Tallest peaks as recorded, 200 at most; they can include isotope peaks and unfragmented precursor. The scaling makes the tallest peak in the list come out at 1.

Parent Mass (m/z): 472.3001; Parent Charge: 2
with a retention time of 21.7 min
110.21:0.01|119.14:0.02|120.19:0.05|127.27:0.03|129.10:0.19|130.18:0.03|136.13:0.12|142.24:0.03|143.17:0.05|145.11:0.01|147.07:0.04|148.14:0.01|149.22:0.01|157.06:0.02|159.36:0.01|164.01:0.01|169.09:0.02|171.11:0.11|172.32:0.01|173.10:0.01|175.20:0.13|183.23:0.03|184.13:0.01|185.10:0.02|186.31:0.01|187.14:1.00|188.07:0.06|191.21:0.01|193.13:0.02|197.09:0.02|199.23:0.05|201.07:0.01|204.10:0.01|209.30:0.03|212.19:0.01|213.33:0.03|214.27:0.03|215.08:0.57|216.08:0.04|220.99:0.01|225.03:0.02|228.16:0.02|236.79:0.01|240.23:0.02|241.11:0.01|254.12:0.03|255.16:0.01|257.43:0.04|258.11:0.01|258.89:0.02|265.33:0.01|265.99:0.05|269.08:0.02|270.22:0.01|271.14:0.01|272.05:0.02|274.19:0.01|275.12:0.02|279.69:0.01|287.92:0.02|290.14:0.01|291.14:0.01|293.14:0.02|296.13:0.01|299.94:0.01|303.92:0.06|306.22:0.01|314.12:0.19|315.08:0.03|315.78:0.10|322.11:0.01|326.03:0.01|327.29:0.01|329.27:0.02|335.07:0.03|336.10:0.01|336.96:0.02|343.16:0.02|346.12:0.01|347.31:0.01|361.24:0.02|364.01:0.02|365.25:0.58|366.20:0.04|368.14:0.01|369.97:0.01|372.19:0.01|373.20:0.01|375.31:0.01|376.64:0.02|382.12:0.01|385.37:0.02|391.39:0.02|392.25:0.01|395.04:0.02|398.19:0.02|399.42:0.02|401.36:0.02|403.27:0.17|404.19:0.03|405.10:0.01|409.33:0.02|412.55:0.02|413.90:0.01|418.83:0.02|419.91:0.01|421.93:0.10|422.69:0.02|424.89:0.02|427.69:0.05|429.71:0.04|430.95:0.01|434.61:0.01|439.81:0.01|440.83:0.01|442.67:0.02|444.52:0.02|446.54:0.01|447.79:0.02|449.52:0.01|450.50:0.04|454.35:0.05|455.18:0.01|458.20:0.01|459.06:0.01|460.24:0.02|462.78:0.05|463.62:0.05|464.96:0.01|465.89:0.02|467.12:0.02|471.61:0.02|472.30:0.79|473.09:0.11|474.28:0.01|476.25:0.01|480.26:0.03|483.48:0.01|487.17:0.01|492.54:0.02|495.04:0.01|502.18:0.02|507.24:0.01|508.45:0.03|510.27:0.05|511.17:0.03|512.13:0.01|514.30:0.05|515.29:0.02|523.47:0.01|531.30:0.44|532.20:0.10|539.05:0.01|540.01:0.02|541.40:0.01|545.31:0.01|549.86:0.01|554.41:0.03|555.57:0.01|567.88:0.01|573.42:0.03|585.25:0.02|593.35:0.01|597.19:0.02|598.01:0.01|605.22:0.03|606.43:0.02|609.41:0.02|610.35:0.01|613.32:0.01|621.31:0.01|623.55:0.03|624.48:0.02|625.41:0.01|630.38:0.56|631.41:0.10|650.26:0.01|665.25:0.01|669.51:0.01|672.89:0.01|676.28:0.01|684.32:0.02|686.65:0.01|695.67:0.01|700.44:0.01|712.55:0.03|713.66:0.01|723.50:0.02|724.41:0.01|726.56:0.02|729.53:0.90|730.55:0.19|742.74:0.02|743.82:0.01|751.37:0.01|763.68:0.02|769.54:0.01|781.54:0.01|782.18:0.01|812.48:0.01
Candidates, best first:
* TIVVKVER, probability 99%
Modified residues: none
Monoisotopic mass: 942.5862 Da
Mass error: -0.6 ppm
Share of listed intensity explained: 53%
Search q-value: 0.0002
Species: Methylorubrum extorquens
Measured neutral mass: 942.586 Da
Order taken from the database: V6-E7
Marked peaks:
ion	m/z
y1	175.20
a2	187.14
b2	215.08
b3	314.12
y5++	315.78
y6++	365.25
y3	403.27
y3 isotope	404.19
y7++	421.93
y4-NH3	514.30
y4-NH3 isotope	515.29
y4	531.30
y4 isotope	532.20
y5	630.38
y5 isotope	631.41
y6	729.53
y6 isotope	730.55

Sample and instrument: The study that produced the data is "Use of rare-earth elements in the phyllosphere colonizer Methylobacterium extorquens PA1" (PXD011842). The sample was obtained from Methylorubrum extorquens PA1. Sample conditions: strain: PA1; material: bacterial cells; setting: in planta (Arabidopsis thaliana phyllosphere). The proteins had been digested by trypsin. The fragmentation method was HCD, and the measurements were made on Orbitrap Fusion. Fragment tolerance: 0.5 m/z.